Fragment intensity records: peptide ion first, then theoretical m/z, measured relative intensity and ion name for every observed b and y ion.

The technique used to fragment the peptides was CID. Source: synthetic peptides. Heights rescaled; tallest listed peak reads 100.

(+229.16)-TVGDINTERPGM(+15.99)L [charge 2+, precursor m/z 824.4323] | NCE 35
331.218 11 b1
430.286 9 b2
433.212 9 y4
487.308 7 b3
589.313 13 y5
602.335 100 b4
608.330 36 b9++
609.793 2 y11++
685.367 2 b11++
715.419 11 b5
718.355 4 y6
758.885 16 b12++
829.462 3 b6
930.509 6 b7
933.446 9 y8
1046.530 64 y9
1059.552 23 b8
1161.557 4 y10
1215.653 10 b9
1218.578 15 y11
1317.647 10 y12

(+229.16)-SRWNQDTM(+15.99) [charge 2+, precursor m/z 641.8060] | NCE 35
387.216 2 b4++
451.246 5 b5++
473.303 9 b2
508.759 100 b6++
559.283 18 b7++
624.229 40 y5
659.383 2 b3
773.426 2 b4
810.309 1 y6
901.484 2 b5
1016.511 2 b6
1117.559 2 b7

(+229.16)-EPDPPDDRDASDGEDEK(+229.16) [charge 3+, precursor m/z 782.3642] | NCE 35
359.213 8 b1
376.276 2 y1
505.318 8 y2
571.292 100 b3
620.345 2 y3
633.794 2 b9++
675.820 10 y10++
733.334 18 y11++
770.342 3 b12++
790.847 5 y12++
806.409 15 y5
880.425 11 b6
887.900 87 y14++
921.436 5 y6
993.940 3 y16++
995.452 2 b7
1079.505 2 y8

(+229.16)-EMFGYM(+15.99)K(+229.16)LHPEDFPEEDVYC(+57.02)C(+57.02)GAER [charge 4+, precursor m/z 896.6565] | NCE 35
376.644 2 y6++
432.220 3 y4
458.176 3 y7++
490.253 2 b2
507.710 2 y8++
537.952 4 b9+++
570.303 2 b10+++
592.251 12 y5
613.318 4 b11+++
637.322 2 b3
651.660 31 b12+++
681.354 5 b7++
694.343 3 b4
700.683 28 b13+++
733.034 5 b14+++
737.896 8 b8++
742.793 16 y12++
752.281 24 y6
776.048 10 b15+++
806.425 36 b9++
816.327 6 y13++
819.062 20 b16+++
854.951 3 b10++
857.406 100 b5
860.728 7 y19+++
873.840 2 y14++
909.740 1 y20+++
915.345 44 y7
919.473 3 b11++
944.782 30 b19+++
976.986 15 b12++
986.888 17 y16++
998.125 5 b20+++
1004.442 2 b6
1014.413 13 y8
1032.124 2 y23+++
1050.520 27 b13++
1051.469 9 b21+++
1055.417 2 y17++
1070.476 4 b22+++
1075.804 1 y24+++
1094.155 1 b23+++
1099.047 1 b14++
1111.959 2 y18++
1129.440 11 y9
1137.169 9 b24+++
1163.568 3 b15++
1228.089 2 b16++
1258.483 7 y10
1285.603 7 b17++
1335.137 8 b18++
1387.525 4 y11
1416.669 2 b19++
1484.578 12 y12
1631.646 4 y13
1746.673 1 y14
1972.769 2 y16

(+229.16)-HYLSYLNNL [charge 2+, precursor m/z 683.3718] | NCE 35
246.145 2 y2
360.188 4 y3
365.708 2 b4++
367.229 3 b1
447.240 5 b5++
473.272 4 y4
503.782 15 b6++
530.292 6 b2
560.803 37 b7++
617.825 100 b8++
636.335 6 y5
643.377 14 b3
723.367 4 y6
730.409 8 b4
836.451 2 y7
893.472 9 b5
999.515 1 y8
1006.556 19 b6
1120.599 7 b7

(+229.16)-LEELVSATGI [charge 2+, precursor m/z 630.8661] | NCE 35
290.171 25 y3
343.254 7 b1
361.208 7 y4
448.240 43 y5
472.297 11 b2
547.309 18 y6
601.339 25 b3
714.424 11 b4
789.435 4 y8
813.492 100 b5
900.524 25 b6
918.478 4 y9
971.561 61 b7
1072.609 11 b8
1129.630 7 b9

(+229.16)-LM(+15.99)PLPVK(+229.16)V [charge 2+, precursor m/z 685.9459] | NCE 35
343.254 36 b1
475.344 13 y2
490.290 37 b2
514.822 4 y7++
574.413 2 y3
587.342 1 b3
627.406 35 b7++
671.465 51 y4
700.427 12 b4
784.549 5 y5
881.602 100 y6
896.548 5 b6
1028.638 25 y7

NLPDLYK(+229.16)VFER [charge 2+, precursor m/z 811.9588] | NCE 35
325.187 1 b3
440.214 2 b4
451.230 2 y3
454.282 2 y5++
535.813 3 y6++
550.298 4 y4
586.847 2 b8++
592.355 98 y7++
649.869 2 y8++
660.382 1 b9++
698.395 100 y9++
716.361 3 b6
724.903 2 b10++
754.937 15 y10++
907.556 6 y5
1070.620 7 y6
1073.619 4 b7
1172.688 4 b8
1183.704 4 y7
1298.731 3 y8
1319.756 2 b9
1395.783 22 y9
1448.799 10 b10

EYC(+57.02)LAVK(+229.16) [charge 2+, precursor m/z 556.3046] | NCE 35
293.113 1 b2
376.276 100 y1
410.252 12 y5++
453.144 9 b3
475.344 67 y2
491.783 3 y6++
546.381 29 y3
566.228 4 b4
637.265 24 b5
659.465 12 y4
736.333 35 b6
819.496 4 y5